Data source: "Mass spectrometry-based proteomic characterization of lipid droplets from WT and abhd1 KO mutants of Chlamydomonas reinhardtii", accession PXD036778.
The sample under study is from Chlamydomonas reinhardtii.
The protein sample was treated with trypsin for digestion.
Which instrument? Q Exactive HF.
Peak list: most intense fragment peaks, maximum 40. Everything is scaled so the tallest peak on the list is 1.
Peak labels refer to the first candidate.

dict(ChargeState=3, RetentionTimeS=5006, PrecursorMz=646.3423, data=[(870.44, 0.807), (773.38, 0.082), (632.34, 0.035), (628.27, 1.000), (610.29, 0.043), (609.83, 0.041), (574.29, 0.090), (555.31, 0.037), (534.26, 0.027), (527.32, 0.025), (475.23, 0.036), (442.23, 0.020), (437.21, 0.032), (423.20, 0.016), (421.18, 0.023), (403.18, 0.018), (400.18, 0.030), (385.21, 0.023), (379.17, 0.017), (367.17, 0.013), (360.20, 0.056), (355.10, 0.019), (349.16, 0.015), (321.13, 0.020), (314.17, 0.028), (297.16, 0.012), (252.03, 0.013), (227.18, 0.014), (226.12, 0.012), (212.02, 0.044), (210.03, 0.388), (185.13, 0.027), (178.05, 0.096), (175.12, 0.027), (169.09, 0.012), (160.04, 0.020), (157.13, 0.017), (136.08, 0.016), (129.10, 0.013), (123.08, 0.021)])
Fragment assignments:
y1 +R 175.12
y3 +NA 360.20
y4 +D 475.23
y5 +V 574.29
y7 +QA 773.38
y8 +P 870.44
b2 +LA 185.13
b3 +E 314.17
b4 +A 385.21
b6 +LG 555.31
y10-H2O²⁺ 534.26
a2 157.13
int. PQA 297.16
int. PSNT 400.18
Putative peptide: LAEALGLPSNTPQAVDNAR, 99%
Elemental formula: C82H137N25O29
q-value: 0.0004
Measured neutral mass: 1936.005 Da